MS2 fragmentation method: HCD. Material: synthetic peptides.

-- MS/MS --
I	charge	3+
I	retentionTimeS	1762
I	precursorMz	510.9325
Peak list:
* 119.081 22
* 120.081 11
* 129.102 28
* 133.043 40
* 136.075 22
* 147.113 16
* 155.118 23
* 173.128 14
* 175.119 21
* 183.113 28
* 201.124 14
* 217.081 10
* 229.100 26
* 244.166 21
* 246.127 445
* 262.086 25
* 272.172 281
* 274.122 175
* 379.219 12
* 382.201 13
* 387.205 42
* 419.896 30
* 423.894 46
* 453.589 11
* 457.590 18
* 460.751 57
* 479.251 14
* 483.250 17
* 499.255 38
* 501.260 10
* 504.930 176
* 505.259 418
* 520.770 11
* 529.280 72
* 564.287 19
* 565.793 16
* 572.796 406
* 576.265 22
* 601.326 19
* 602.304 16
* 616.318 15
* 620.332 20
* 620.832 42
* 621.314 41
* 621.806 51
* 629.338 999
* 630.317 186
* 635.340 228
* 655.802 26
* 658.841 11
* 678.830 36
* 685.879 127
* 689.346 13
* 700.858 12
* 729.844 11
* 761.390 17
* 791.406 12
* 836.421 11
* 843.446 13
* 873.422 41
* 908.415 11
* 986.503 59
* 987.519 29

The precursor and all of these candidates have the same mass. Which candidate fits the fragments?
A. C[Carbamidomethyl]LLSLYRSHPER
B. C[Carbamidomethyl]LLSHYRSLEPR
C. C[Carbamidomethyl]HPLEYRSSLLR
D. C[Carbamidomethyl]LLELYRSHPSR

B; C[Carbamidomethyl]LLSHYRSLEPR. Series b and y, matched ions: 9 for A, 13 for B, 3 for C and 7 for D.

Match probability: 99%
Fragment assignments:
a1: 133.043
immonium Y: 136.075
int LS-28: 173.128
y1: 175.119
int LS-18: 183.113
int LS: 201.124
a2: 246.127
y2: 272.172
b2: 274.122
y6(2+): 379.219
y9(3+): 382.201
b3: 387.205
y10(3+): 419.896
y11(3+): 457.590
y7(2+): 460.751
precursor-18(3+): 504.930
precursor-17(3+): 505.259
y8-17(2+): 520.770
y8(2+): 529.280
y9-17(2+): 564.287
b9(2+): 565.793
y9(2+): 572.796
y5: 601.326
y10-18(2+): 620.332
b10-18(2+): 621.314
b10-17(2+): 621.806
y10(2+): 629.338
b10(2+): 630.317
y11(2+): 685.879